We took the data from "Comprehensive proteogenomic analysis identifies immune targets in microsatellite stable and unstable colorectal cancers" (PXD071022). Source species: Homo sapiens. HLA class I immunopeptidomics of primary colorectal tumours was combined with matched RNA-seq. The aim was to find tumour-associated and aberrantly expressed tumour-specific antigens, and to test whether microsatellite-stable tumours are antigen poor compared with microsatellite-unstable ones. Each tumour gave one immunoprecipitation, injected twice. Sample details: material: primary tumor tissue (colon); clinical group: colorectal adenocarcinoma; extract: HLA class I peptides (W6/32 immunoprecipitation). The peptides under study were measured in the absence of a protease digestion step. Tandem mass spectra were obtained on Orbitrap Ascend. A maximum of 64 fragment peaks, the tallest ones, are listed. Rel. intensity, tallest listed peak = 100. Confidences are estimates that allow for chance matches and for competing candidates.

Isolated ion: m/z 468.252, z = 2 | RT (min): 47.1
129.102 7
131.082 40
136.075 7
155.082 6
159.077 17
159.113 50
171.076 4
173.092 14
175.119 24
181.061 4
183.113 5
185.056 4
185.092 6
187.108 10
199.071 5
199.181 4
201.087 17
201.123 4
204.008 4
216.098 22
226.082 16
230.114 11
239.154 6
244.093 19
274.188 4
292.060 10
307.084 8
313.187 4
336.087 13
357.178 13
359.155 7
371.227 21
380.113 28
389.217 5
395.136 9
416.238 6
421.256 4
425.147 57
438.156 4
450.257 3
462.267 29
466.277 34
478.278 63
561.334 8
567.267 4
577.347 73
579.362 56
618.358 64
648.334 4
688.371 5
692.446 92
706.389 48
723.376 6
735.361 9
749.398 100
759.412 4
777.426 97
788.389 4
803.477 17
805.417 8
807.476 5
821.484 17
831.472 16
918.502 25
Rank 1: SAAEVGFVR
Confidence in the match: 0.99
PTMs: none | Monoisotopic mass: 934.4872 Da | Source protein: DNA mismatch repair protein Msh2 (MSH2, P43246) | Location: 13-21 | Taxon: Homo sapiens | Neutral mass: 934.489 Da
Ions assigned:
129.102 7 ?
131.082 40 a2
136.075 7 ?
155.082 6 ?
159.077 17 b2
159.113 50 ?
171.076 4 ?
173.092 14 ?
175.119 24 y1
181.061 4 ?
183.113 5 ?
185.056 4 ?
185.092 6 ?
187.108 10 ?
199.071 5 ?
199.181 4 ?
201.087 17 ?
201.123 4 ?
204.008 4 ?
216.098 22 ?
226.082 16 ?
230.114 11 b3
239.154 6 ?
244.093 19 ?
274.188 4 y2
292.060 10 ?
307.084 8 ?
313.187 4 ?
336.087 13 ?
357.178 13 internal AEVG
359.155 7 b4
371.227 21 ?
380.113 28 ?
389.217 5 y7++
395.136 9 ?
416.238 6 ?
421.256 4 y3
425.147 57 ?
438.156 4 ?
450.257 3 ?
462.267 29 ?
466.277 34 ?
478.278 63 y4
561.334 8 ?
567.267 4 ?
577.347 73 y5
579.362 56 ?
618.358 64 ?
648.334 4 ?
688.371 5 ?
692.446 92 ?
706.389 48 y6
723.376 6 ?
735.361 9 ?
749.398 100 ?
759.412 4 y7-H2O
777.426 97 y7
788.389 4 ?
803.477 17 ?
805.417 8 ?
807.476 5 ?
821.484 17 ?
831.472 16 ?
918.502 25 ?